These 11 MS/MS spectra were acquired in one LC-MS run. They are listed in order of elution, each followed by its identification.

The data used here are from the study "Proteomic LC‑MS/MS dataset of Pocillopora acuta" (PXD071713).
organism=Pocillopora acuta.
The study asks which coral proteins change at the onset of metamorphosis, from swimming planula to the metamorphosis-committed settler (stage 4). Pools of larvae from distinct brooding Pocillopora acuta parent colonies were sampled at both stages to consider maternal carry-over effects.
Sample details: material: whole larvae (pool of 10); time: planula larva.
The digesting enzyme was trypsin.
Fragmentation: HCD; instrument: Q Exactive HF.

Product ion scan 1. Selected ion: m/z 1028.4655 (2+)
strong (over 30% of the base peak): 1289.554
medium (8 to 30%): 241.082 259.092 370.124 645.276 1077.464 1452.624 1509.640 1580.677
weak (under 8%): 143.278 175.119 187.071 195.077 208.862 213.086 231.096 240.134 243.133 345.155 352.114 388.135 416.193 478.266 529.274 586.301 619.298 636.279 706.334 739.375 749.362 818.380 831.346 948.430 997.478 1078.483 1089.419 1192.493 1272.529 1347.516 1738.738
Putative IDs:
  IGFGTAGYPDENQSCGNVAR [90%]
Annotation: {"y1": 175.119, "internal PD": 213.086, "b6-H2O": 529.274, "b7-H2O": 586.301, "y6": 619.298, "y12-H2O²⁺": 636.279, "y12²⁺": 645.276, "y7": 706.334, "b8-H2O": 749.362, "y9": 948.430, "y10": 1077.464, "y11": 1192.493, "y12-NH3": 1272.529, "y12": 1289.554, "y13": 1452.624, "y14": 1509.640, "y15": 1580.677, "y17": 1738.738}

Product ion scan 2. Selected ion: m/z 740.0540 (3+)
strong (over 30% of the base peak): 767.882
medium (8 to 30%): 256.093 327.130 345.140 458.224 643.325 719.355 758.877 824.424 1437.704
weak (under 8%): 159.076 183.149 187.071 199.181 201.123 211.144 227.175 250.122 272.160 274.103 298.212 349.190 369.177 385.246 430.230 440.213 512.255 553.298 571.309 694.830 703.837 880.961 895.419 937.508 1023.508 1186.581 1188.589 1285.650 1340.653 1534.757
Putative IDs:
  DASAILLPPGEEEQKKYVCK [90%]
Annotation: {"a2": 159.076, "internal LP-CO": 183.149, "b2": 187.071, "internal IL-CO": 199.181, "internal LP": 211.144, "internal IL": 227.175, "y2": 250.122, "b3-H2O": 256.093, "internal SAI": 272.160, "b3": 274.103, "internal AIL": 298.212, "b4-H2O": 327.130, "b4": 345.140, "y3": 349.190, "internal SAIL": 385.246, "a5": 430.230, "b5-H2O": 440.213, "b5": 458.224, "y4": 512.255, "b6-H2O": 553.298, "b6": 571.309, "y12²⁺": 719.355, "y13-H2O²⁺": 758.877, "y13²⁺": 767.882, "y14²⁺": 824.424, "y15²⁺": 880.961, "y16²⁺": 937.508, "y11": 1340.653, "y12": 1437.704, "y13": 1534.757}

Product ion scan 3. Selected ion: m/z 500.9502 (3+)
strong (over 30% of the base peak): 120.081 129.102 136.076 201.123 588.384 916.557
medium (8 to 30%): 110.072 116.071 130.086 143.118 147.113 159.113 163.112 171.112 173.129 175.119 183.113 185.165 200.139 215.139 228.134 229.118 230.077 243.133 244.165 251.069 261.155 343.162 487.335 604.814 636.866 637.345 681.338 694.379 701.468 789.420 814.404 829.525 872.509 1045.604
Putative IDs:
  IDNLESQLTALRK [99%]
PTMs: none
Precursor error: -1.3 ppm
Explained intensity: 46%
Bond coverage: 10 of 12
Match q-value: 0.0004
Annotation: {"y1-H2O": 129.102, "y1-NH3": 130.086, "y1": 147.113, "y3-NH3²⁺": 200.139, "a2": 201.123, "b2": 229.118, "b3": 343.162, "y4": 487.335, "y5": 588.384, "y11²⁺": 636.866, "y12²⁺": 694.379, "y6": 701.468, "y7": 829.525, "y8": 916.557, "y9": 1045.604}

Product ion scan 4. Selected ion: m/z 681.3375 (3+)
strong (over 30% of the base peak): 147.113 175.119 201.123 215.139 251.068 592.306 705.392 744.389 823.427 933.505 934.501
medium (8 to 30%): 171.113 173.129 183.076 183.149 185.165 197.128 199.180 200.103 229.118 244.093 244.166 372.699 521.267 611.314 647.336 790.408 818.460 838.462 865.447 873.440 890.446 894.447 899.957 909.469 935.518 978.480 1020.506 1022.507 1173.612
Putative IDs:
  AQEMIHALQFEPSNEAVK [90%]
PTMs: none
Precursor error: -1.6 ppm
Explained intensity: 28%
Bond coverage: 7 of 17
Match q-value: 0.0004
Annotation: {"y1": 147.113, "b2-NH3": 183.076, "b2": 200.103, "y7²⁺": 372.699, "y6": 647.336, "y7": 744.389, "y8": 873.440, "b8": 894.447, "y9": 1020.506, "b9": 1022.507}

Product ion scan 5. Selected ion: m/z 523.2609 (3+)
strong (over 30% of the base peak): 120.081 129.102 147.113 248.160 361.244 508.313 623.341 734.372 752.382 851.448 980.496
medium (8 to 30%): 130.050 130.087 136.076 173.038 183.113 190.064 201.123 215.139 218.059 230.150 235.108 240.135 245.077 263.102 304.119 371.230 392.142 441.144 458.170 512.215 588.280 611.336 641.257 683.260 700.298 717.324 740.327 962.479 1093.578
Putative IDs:
  NCEKIEVEDFLTK [90%]
Annotation: {"immonium F": 120.081, "y1-H2O": 129.102, "y1-NH3": 130.087, "y1": 147.113, "a2": 190.064, "internal LT": 215.139, "b2": 218.059, "y2-H2O": 230.150, "internal DF-CO": 235.108, "internal ED": 245.077, "y2": 248.160, "internal DF": 263.102, "y3": 361.244, "internal EKI": 371.230, "internal EDF": 392.142, "b4-NH3": 458.170, "y4": 508.313, "b5": 588.280, "y10²⁺": 611.336, "y5": 623.341, "b6-NH3": 700.298, "b6": 717.324, "y6-H2O": 734.372, "y6": 752.382, "y7": 851.448, "y8-H2O": 962.479, "y8": 980.496, "y9": 1093.578}

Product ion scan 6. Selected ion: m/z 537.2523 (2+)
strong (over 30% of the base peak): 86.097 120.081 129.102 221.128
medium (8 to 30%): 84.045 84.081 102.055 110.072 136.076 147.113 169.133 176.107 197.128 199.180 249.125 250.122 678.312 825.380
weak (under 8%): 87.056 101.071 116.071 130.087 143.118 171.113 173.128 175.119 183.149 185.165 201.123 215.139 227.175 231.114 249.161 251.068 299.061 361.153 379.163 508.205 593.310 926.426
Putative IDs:
  FTFGLEECK [90%]
Annotation: {"immonium E-H2O": 84.045, "immonium K-NH3": 84.081, "immonium L/I": 86.097, "immonium E": 102.055, "immonium F": 120.081, "y1-H2O": 129.102, "y1-NH3": 130.087, "internal GL-CO": 143.118, "y1": 147.113, "internal GL": 171.113, "a2": 221.128, "b2-H2O": 231.114, "b2": 249.125, "y2": 250.122, "y3-H2O": 361.153, "y3": 379.163, "y4": 508.205, "y6": 678.312, "y7": 825.380, "y8": 926.426}

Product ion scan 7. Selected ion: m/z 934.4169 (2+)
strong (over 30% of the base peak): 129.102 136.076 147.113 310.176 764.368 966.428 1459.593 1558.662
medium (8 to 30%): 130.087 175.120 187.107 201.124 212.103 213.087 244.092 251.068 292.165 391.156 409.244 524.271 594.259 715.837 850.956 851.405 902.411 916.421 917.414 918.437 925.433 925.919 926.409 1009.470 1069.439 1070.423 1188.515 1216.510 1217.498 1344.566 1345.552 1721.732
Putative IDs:
  [-17.0265]-QNPDRGISDCFQDVYK [90%]
Annotation: {"y1-H2O": 129.102, "y1-NH3": 130.087, "immonium Y": 136.076, "y1": 147.113, "internal IS": 201.124, "internal NP": 212.103, "internal PD": 213.087, "internal QD": 244.092, "y2-H2O": 292.165, "y2": 310.176, "y3": 409.244, "y4": 524.271, "b5": 594.259, "y12²⁺": 715.837, "b7": 764.368, "b8": 851.405, "y7": 902.411, "b9": 966.428, "b10": 1069.439, "a11": 1188.515, "b11": 1216.510, "b12": 1344.566, "b13": 1459.593, "b14": 1558.662, "b15": 1721.732}

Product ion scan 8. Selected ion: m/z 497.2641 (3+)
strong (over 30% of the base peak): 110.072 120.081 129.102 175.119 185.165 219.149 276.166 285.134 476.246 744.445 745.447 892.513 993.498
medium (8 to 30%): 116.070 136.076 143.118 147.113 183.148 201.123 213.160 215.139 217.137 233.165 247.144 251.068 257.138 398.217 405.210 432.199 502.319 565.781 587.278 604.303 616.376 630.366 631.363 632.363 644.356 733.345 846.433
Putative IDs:
  VIFHFLEQAETR [99%]
PTMs: none
Precursor error: -1.4 ppm
Explained intensity: 52%
Bond coverage: 10 of 11
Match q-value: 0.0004
Annotation: {"immonium H": 110.072, "immonium F": 120.081, "y1": 175.119, "a2": 185.165, "b2": 213.160, "internal FH-CO": 257.138, "y2": 276.166, "internal FH": 285.134, "internal IFH": 398.217, "y3": 405.210, "internal FHF": 432.199, "y4": 476.246, "y9²⁺": 565.781, "y5-NH3": 587.278, "y5": 604.303, "b5": 644.356, "y6": 733.345, "y7": 846.433, "y8": 993.498}

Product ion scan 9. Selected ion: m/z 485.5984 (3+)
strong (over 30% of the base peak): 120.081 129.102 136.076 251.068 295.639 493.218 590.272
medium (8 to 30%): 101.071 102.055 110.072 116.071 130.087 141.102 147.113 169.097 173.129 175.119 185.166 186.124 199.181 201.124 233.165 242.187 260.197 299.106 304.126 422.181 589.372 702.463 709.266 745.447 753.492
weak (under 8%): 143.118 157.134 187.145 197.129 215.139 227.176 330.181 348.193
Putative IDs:
  LKLSFLYPASCGR [90%]
Annotation: {"immonium F": 120.081, "immonium Y": 136.076, "internal PA-CO": 141.102, "internal PA": 169.097, "internal LS-CO": 173.129, "y1": 175.119, "internal LS": 201.124, "b2": 242.187, "y6²⁺": 295.639, "internal LSF-H2O": 330.181, "internal LSF": 348.193, "y4": 422.181, "y5": 493.218, "b5": 589.372, "y6": 590.272}

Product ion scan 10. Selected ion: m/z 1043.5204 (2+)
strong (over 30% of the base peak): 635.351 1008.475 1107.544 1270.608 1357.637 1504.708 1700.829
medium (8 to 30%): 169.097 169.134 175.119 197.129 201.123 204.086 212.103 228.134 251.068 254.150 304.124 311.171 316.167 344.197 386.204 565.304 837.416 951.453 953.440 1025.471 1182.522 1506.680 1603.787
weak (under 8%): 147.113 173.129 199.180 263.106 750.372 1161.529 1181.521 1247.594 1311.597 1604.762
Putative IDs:
  ASINPVFSYVGNSDPTYVR [99%]
PTMs: none
Precursor error: +4.6 ppm
Explained intensity: 80%
Bond coverage: 12 of 18
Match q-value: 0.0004
Annotation: {"internal PV-CO": 169.134, "internal SI-CO": 173.129, "y1": 175.119, "internal PV": 197.129, "internal SI": 201.123, "internal NP": 212.103, "internal IN": 228.134, "b3-H2O": 254.150, "internal NPV": 311.171, "internal PVF": 344.197, "b4": 386.204, "b6-NH3": 565.304, "y5": 635.351, "y6": 750.372, "y7": 837.416, "y8": 951.453, "y9": 1008.475, "y10": 1107.544, "y11": 1270.608, "y12": 1357.637, "y13": 1504.708, "y14": 1603.787, "y15": 1700.829}

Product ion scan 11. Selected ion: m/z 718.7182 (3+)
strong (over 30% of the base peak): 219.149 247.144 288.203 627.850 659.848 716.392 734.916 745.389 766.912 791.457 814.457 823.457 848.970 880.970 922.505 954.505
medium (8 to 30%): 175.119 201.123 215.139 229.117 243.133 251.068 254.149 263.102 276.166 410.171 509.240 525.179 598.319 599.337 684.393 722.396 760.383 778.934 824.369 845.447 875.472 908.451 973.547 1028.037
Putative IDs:
  VFFDITIGGSSAGRVVMELR [90%]
PTMs: none
Precursor error: +1.1 ppm
Explained intensity: 60%
Bond coverage: 9 of 19
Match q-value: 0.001
Annotation: {"y1": 175.119, "internal DI-CO": 201.123, "internal IT": 215.139, "a2": 219.149, "internal DI": 229.117, "internal EL": 243.133, "b2": 247.144, "internal FD": 263.102, "y2": 288.203, "internal FFD": 410.171, "b4": 509.240, "y13²⁺": 659.848, "y14²⁺": 716.392, "b15-H2O²⁺": 745.389, "y15²⁺": 766.912, "y16-H2O²⁺": 814.457, "y16²⁺": 823.457, "b8-H2O": 875.472, "y17²⁺": 880.970, "y18²⁺": 954.505, "y19²⁺": 1028.037}